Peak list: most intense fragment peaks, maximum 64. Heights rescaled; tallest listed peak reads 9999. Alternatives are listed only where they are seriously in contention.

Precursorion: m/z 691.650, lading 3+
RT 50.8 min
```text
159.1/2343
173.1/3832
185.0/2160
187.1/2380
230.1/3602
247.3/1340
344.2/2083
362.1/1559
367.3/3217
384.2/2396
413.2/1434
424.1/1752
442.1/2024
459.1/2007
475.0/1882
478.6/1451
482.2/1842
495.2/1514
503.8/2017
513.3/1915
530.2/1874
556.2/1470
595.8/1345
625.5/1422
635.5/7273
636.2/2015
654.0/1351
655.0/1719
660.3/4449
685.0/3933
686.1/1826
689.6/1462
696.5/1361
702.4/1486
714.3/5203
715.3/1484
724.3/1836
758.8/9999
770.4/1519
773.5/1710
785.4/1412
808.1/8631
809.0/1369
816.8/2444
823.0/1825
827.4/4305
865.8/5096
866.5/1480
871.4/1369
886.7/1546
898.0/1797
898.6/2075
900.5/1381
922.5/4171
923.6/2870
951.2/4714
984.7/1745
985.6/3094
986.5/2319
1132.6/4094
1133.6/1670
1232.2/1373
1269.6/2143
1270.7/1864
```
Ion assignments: 367.3: y3, 482.2: y4, 714.3: y6, 827.4: y7, 898.6: y8, 985.6: y9, 1132.6: y10, 1269.6: y11, 635.5: y11(2+), 424.1: y11(3+), 685.0: y12(2+), 758.8: y13(2+), 808.1: y14(2+), 865.8: y15(2+), 922.5: y16(2+), 951.2: y17(2+), 173.1: b2, 230.1: b3, 344.2: b4, 459.1: b5, 715.3: y6 M+1, 986.5: y9 M+1, 1133.6: y10 M+1, 1270.7: y11 M+1
First choice: DGGNDVFVHFSAITMDGYK
Estimated probability: 0.99
Elemental formula: C92H133N23O30S | Calculated monoisotopic mass: 2071.9309 Da | Intensity explained: 56% | Cleavages seen: 14 of 18 | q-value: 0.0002 | Taxon: Ruminiclostridium cellulolyticum

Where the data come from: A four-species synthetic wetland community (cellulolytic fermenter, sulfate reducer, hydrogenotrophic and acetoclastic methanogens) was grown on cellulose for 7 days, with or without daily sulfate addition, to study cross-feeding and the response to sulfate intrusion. Sample conditions: organism: Ruminiclostridium cellulolyticum + Desulfovibrio vulgaris + Methanospirillum hungatei + Methanosaeta concilii; strain: H10 + Hildenborough + JF-1 + GP6; material: cells (quad-culture cell pellet); medium: modified VM medium with 10 g/L cellulose. Protease for the digest: trypsin. Note that the data were acquired on LTQ Orbitrap Elite with HCD fragmentation. MS2 resolution: low (0.5 m/z tolerance).